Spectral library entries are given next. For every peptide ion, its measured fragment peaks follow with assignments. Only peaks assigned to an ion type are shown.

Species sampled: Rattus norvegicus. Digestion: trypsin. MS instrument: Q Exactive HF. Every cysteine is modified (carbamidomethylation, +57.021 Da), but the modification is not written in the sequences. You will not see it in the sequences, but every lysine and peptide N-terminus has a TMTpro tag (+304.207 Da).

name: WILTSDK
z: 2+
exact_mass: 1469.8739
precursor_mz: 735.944
moz: [159.092, 305.214, 451.320, 463.299, 491.294, 566.347, 576.383, 604.378, 653.379, 689.467, 717.462, 754.427, 790.516, 818.509, 867.511, 980.595, 1470.885]
i: [2, 22, 31, 16, 41, 8, 6, 33, 17, 3, 26, 28, 2, 6, 13, 8, 100]
label: ["W immonium", "tag ion", "y1", "a1", "b1", "y2", "a2", "b2", "y3", "a3", "b3", "y4", "a4", "b4", "y5", "y6", "precursor"]
Match confidence: high